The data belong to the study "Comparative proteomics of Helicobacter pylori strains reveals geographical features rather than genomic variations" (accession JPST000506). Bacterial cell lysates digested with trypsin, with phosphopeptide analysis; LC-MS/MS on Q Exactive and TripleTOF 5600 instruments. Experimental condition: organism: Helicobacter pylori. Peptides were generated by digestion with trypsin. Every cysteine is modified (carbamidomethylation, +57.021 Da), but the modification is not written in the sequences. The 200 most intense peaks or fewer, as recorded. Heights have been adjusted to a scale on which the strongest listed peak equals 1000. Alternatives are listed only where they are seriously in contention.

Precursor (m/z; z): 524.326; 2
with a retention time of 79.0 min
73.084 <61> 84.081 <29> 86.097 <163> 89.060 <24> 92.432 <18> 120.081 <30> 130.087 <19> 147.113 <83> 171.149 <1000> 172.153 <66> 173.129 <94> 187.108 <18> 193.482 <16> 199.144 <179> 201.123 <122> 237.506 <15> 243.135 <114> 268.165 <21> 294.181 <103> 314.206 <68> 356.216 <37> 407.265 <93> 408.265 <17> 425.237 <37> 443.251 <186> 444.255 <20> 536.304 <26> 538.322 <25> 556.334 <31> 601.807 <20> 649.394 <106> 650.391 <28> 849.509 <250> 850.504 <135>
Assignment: VVSILEIFK (prob. 99%)
Calculated mass: 1046.6376 Da; Explained intensity: 92%; Bond coverage: 6 of 8; Protein match: Small ribosomal subunit protein uS8 (rpsH, P66621); Location: 32-40
Annotated peaks:
ion	m/z
y1	147.113
y2	294.181
y3	407.265
y4	536.304
y5	649.394
y7	849.509
b2	199.144
y1-NH3	130.087
b3-H2O	268.165
a2	171.149
int SI-CO	173.129
int VS	187.108
int SI	201.123
int LE	243.135
int SIL	314.206
int ILE	356.216
int SILE	443.251
Imm-K-NH3	84.081
Imm-L/I	86.097
Imm-F	120.081
a2 isotope	172.153
y3 isotope	408.265
int SILE isotope	444.255
y5 isotope	650.391
y7 isotope	850.504